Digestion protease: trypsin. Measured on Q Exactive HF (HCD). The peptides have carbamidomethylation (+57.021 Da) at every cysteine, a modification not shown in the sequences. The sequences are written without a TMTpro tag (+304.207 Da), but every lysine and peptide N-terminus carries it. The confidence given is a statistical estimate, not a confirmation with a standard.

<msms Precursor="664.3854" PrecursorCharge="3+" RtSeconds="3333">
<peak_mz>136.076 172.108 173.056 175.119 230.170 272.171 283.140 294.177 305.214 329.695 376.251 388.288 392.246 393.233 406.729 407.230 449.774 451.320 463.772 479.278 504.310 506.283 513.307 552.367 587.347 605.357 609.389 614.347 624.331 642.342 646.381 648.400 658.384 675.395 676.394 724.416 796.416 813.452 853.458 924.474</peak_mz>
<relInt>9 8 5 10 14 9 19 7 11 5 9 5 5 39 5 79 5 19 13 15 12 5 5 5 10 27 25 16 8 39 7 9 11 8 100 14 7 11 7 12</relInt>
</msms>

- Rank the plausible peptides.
  AQTAHIVLEDGTK, secure, 99%

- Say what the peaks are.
  173.056  internal-DG
305.214  whole tag
376.251  b1+
407.230  b5++
451.320  y1+
463.772  b6++
504.310  b2+
513.307  b7++
552.367  y2+
587.347  b3-H2O+
605.357  b3+
609.389  y3+
648.400  a4+
658.384  y9++
676.394  b4+
724.416  y4+
813.452  b5+
853.458  y5+

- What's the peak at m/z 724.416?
  The peak at m/z 724.416 is the ion y4+, which here means the last 4 residues (DGTK), charge 1+.

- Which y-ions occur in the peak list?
  y1, y2, y3, y4, y5 and y9.